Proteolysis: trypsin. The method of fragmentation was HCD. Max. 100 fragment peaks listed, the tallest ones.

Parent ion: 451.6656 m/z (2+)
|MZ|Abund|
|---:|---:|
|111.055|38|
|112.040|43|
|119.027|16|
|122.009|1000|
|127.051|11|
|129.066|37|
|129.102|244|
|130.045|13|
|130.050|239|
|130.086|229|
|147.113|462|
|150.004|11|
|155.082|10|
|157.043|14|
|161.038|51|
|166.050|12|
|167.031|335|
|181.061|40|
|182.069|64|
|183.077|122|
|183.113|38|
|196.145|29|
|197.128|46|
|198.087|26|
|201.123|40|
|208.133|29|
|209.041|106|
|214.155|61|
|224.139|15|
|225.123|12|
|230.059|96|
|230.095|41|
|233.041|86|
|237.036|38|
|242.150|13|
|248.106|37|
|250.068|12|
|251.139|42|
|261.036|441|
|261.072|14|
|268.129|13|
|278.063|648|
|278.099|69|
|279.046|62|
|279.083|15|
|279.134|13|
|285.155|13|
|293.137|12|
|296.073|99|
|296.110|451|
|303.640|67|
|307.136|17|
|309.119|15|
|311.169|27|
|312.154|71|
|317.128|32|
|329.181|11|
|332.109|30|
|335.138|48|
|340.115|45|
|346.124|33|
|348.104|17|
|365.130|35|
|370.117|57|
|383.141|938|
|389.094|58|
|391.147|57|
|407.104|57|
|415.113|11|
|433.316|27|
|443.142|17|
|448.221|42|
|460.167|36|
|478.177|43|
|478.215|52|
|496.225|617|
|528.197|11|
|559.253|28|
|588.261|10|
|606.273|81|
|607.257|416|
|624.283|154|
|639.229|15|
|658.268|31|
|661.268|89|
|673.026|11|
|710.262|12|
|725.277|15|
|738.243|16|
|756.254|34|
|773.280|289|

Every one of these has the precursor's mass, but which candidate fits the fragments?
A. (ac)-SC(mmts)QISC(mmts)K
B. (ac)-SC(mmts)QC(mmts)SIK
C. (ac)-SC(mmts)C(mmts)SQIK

Candidate A. b and y ions with a match: 9 for A, 7 for B and 5 for C.

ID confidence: almost certain
Fragment ions:
  383.141 y3
  278.063 internal C(mmts)Q
  496.225 y4
  147.113 y1
  296.110 y2
  261.036 b2-H2O
  607.257 y5-NH3
  773.280 y6
  129.102 y1-H2O
  130.050 b1
  130.086 y1-NH3
  624.283 y5
  209.041 internal SC(mmts)-CO
  606.273 y5-H2O
  278.099 y2-H2O
  303.640 y5-H2O(2+)
  279.046 b2
  214.155 internal QI-CO
  389.094 b3-H2O
  391.147 internal C(mmts)QI
  407.104 b3
  478.215 y4-H2O
  478.177 internal C(mmts)QIS
  201.123 internal IS
  183.113 internal IS-H2O
  237.036 internal SC(mmts)
  365.130 y3-H2O
  756.254 y6-NH3
  311.169 internal QIS-H2O
  279.083 y2-NH3
  242.150 internal QI
  250.068 internal C(mmts)Q-CO
  329.181 internal QIS